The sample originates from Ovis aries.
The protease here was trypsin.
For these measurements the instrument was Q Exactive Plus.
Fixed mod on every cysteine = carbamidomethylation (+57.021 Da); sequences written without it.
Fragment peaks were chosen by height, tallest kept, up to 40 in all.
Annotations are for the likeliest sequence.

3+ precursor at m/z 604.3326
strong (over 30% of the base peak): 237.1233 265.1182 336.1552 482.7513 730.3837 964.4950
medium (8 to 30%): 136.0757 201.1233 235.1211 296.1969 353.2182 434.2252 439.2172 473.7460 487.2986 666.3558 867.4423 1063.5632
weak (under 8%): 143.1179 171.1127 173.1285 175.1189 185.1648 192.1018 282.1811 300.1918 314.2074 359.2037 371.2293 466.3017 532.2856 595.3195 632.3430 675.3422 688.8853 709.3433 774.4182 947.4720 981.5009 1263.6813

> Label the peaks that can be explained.
175.1189 = y(1) +R, 359.2037 = y(3) +PS, 487.2986 = y(4) +K, 730.3837 = y(7) +GGE, 867.4423 = y(8) +H, 434.2252 = y(8)^2, 964.4950 = y(9) +P, 482.7513 = y(9)^2, 1063.5632 = y(10) +V, 532.2856 = y(10)^2, 1263.6813 = y(12) +SI, 632.3430 = y(12)^2, 688.8853 = y(13)^2 +I, 265.1182 = b(2) +TY, 336.1552 = b(3) +A, 947.4720 = y(9)-17, 473.7460 = y(9)-18^2, 237.1233 = a(2), 143.1179 = internal AV-28, 171.1127 = internal AV, 173.1285 = internal IS-28, 201.1233 = internal IS, 235.1211 = internal PH, 282.1811 = internal VIS-18, 296.1969 = internal ISI-18, 300.1918 = internal VIS, 314.2074 = internal ISI, 371.2293 = internal AVIS, 136.0757 = imm Y

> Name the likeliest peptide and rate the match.
TYAVISIVPHGGEKPSR
Confidence: 99%

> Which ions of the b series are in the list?
b2 and b3.

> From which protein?
Lipocalin/cytosolic fatty-acid binding domain-containing protein (JEQ12_013376, A0A836A858), residues 227 to 243 (shared; other genes: 1).